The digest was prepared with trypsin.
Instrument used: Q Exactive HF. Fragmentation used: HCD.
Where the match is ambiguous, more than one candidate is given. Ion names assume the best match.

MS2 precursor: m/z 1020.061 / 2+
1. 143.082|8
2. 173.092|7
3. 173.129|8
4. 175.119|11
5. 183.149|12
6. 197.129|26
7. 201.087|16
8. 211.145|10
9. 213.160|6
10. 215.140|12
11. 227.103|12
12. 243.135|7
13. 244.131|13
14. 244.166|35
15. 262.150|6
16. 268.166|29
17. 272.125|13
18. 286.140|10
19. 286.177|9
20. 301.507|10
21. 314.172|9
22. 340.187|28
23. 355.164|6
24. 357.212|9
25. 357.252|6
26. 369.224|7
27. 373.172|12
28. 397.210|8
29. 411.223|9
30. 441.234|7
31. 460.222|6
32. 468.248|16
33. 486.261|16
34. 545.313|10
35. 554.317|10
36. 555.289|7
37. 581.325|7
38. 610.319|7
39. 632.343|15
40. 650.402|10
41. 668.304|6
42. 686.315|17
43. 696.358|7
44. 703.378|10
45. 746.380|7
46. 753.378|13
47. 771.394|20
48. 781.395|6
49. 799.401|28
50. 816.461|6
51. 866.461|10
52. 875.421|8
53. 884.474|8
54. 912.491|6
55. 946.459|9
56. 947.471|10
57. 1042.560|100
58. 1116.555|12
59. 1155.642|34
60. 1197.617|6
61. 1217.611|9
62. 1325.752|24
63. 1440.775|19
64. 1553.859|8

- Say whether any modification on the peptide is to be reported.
  No, nothing to report.

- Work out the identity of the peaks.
  143.08 is internal-AA | 173.09 is internal-TA | 183.15 is internal-LP-CO | 197.13 is b2-H2O | 201.09 is internal-AE | 211.15 is internal-LP | 215.14 is b2 | 227.10 is internal-PE | 243.14 is internal-EL | 244.13 is internal-TAA | 244.17 is y2 | 268.17 is b3-H2O | 272.13 is internal-AAE | 286.14 is internal-LDG | 286.18 is b3 | 314.17 is internal-AEL | 340.19 is internal-LPE | 357.21 is b4 | 357.25 is y3 | 373.17 is internal-TAAE | 411.22 is internal-PELA | 468.25 is b5-H2O | 486.26 is b5 | 545.31 is y5 | 581.33 is b6-H2O | 632.34 is y6 | 696.36 is b7-H2O | 703.38 is y7 | 753.38 is b8-H2O | 771.39 is b8 | 816.46 is y8 | 866.46 is b9-H2O | 884.47 is b9 | 1042.56 is y10 | 1155.64 is y11 | 1325.75 is y13 | 1440.78 is y14 | 1553.86 is y15

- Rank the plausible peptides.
  LTAAELDGLLPELASGMLPK (prob. 0.99)

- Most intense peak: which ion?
  Ion: y10. m/z: 1042.560. Corresponds to the last 10 residues (PELASGMLPK), charge 1+.